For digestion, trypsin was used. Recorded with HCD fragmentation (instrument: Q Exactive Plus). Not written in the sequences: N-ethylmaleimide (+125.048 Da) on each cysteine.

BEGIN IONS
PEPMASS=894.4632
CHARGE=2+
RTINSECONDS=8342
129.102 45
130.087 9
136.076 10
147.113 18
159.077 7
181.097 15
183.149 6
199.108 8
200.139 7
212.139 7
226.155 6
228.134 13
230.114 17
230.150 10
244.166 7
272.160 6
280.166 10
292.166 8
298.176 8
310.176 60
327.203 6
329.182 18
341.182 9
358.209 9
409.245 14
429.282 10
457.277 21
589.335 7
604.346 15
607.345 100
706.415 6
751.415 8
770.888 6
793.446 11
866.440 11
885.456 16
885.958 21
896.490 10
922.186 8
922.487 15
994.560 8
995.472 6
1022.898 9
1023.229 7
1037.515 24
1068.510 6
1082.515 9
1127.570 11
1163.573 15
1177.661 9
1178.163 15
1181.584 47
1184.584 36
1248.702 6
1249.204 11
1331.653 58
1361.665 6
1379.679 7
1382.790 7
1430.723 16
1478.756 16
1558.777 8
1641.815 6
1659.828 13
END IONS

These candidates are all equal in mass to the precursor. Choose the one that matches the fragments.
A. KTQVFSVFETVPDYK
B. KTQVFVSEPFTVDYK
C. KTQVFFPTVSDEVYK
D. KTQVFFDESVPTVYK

D (KTQVFFDESVPTVYK). The b and y ions that match come to 13 for A, 13 for B, 17 for C and 24 for D.

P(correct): 0.99
Peak assignments: 129.102 = y1-H2O+, 130.087 = y1-NH3+, 136.076 = imm. Y, 147.113 = y1+, 181.097 = internal-PT-H2O, 199.108 = internal-PT, 200.139 = internal-QV-CO, 212.139 = b2-H2O+, 228.134 = internal-QV, 230.114 = internal-TQ, 230.150 = b2+, 280.166 = internal-VPT-H2O, 292.166 = y2-H2O+, 298.176 = internal-VPT, 310.176 = y2+, 329.182 = internal-TQV, 341.182 = b3-NH3+, 358.209 = b3+, 409.245 = y3+, 429.282 = a4+, 457.277 = b4+, 589.335 = y5-H2O+, 604.346 = b5+, 607.345 = y5+, 706.415 = y6+, 751.415 = b6+, 770.888 = y13-H2O++, 793.446 = y7+, 866.440 = b7+, 885.456 = precursor-H2O++, 885.958 = precursor-NH3++, 922.487 = y8+, 1037.515 = y9+, 1082.515 = b9+, 1163.573 = b10-H2O+, 1181.584 = b10+, 1184.584 = y10+, 1331.653 = y11+, 1361.665 = b12-H2O+, 1379.679 = b12+, 1430.723 = y12+, 1478.756 = b13+, 1558.777 = y13+, 1641.815 = b14+, 1659.828 = y14+